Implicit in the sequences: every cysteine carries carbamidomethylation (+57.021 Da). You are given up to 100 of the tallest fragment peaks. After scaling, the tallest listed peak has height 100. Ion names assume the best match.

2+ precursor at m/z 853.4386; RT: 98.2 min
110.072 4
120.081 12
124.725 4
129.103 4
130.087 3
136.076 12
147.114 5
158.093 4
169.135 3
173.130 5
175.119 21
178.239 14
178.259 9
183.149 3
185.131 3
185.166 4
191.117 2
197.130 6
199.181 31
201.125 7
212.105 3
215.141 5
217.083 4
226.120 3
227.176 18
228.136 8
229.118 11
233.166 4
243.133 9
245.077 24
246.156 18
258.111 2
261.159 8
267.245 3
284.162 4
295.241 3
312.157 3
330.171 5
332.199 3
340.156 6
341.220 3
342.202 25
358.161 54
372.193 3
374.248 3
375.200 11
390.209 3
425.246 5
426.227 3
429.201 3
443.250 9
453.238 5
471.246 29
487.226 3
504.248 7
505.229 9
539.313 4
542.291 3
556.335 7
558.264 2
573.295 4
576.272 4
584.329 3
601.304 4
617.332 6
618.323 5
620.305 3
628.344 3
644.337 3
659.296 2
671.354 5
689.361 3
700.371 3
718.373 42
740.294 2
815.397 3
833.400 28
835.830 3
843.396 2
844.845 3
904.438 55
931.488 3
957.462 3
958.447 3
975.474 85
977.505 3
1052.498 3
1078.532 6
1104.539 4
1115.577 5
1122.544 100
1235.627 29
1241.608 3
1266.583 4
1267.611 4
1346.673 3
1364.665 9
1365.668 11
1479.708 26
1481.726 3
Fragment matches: imm F = 120.081, y1-NH3 = 158.093, y1 = 175.119, TI-H2O internal = 197.130, a2 = 199.181, LD-CO internal = 201.125, TI internal = 215.141, DT internal = 217.083, b2 = 227.176, LD internal = 229.118, LF-CO internal = 233.166, EL internal = 243.133, DE internal = 245.077, y2 = 246.156, LF internal = 261.159, LFA internal = 332.199, b3 = 342.202, LDE internal = 358.161, y3 = 375.200, a4 = 443.250, b4-H2O = 453.238, b4 = 471.246, DELF internal = 505.229, a5 = 556.335, b5 = 584.329, y11 2+ = 618.323, y6 = 718.373, y7-H2O = 815.397, y7 = 833.400, y8 = 904.438, y9-H2O = 957.462, y9-NH3 = 958.447, y9 = 975.474, y10-H2O = 1104.539, y10 = 1122.544, y11 = 1235.627, y12 = 1364.665, y12 isotope = 1365.668, y13 = 1479.708
Suggested sequence: ILDELFAADTIEEAR, probability 0.99
Precursor mass error: +3.3 ppm | Explained intensity: 75% | Bond coverage: 11 of 14

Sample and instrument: The biological source of the sample is Moorella thermoacetica ATCC 39073. Experimental condition: strain: ATCC 39073. Proteins were proteolysed with trypsin. The mass spectrometer used was Orbitrap Fusion Lumos, with HCD as the fragmentation method.